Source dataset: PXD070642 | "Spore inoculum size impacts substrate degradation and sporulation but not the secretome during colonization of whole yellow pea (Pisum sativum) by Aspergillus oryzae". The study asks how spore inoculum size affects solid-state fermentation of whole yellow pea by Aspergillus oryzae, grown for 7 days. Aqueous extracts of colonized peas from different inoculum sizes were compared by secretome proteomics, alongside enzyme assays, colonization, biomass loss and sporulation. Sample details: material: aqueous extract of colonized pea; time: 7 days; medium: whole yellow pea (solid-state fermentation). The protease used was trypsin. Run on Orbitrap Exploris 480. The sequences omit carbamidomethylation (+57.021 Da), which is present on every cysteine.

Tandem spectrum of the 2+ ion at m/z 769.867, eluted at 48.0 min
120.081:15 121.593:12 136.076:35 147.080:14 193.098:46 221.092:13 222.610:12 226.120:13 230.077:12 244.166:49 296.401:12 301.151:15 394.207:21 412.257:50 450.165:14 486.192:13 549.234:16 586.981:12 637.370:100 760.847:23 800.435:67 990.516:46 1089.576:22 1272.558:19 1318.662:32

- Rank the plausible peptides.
  1) GYGGDVW[Trp->Kynurenin]YPQPAPK | 90%

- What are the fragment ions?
  Y immonium 136.076, a2 193.098, b2 221.092, PQ internal 226.120, GGD internal 230.077, y2 244.166, y4 412.257, b5 450.165, b6 549.234, y6 637.370, y7 800.435, y8 990.516, y9 1089.576, y12 1318.662

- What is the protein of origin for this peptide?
  Formate dehydrogenase (AO090701000046, Q2U9F8, Aspergillus oryzae), residues 274 to 287.

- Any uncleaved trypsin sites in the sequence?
  There are none.

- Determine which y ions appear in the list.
  y2, y4, y6, y7, y8, y9 and y12.

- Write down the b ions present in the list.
  b2, b5 and b6.